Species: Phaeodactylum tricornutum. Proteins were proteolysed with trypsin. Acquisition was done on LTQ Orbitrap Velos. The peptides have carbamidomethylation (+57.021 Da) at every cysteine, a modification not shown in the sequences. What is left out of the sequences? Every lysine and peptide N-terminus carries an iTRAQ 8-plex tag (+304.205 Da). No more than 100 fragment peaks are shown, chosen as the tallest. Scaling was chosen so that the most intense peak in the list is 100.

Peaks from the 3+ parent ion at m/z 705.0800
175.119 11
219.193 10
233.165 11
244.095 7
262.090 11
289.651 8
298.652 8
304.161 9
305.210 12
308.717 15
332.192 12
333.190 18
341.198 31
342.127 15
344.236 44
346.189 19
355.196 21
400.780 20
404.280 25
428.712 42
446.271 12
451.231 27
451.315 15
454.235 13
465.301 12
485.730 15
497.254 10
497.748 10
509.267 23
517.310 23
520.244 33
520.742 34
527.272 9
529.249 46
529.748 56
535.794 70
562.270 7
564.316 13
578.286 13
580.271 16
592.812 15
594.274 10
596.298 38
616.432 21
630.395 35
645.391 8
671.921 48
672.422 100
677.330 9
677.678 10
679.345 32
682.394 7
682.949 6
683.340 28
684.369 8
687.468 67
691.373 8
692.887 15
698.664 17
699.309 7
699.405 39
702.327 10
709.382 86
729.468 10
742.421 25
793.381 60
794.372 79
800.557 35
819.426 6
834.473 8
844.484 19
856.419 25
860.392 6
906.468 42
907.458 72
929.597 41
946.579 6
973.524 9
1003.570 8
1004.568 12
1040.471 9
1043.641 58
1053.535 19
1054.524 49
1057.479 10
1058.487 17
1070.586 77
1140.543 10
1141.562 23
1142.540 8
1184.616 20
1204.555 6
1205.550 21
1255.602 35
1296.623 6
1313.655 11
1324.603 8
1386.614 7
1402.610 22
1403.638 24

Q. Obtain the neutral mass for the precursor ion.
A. Subtract 1.00728 from the m/z and multiply the result by 3: 2112.218 Da.

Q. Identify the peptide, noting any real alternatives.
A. VIVAIENPEDVIAISAR (confidence 99%)

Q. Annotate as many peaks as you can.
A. 175.12 y1; 305.21 tag ion; 333.19 y3; 342.13 int PED; 404.28 b1; 446.27 y4; 517.31 y5; 527.27 y10-NH3²⁺; 535.79 y10²⁺; 592.81 y11²⁺; 616.43 b3; 630.40 y6; 687.47 b4; 699.41 precursor-NH3³⁺; 729.47 y7; 800.56 b5; 844.48 y8; 929.60 b6; 973.52 y9; 1043.64 b7; 1070.59 y10; 1184.62 y11; 1296.62 y12-NH3; 1313.66 y12

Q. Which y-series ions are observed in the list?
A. y1, y3, y4, y5, y6, y7, y8, y9, y10, y11 and y12.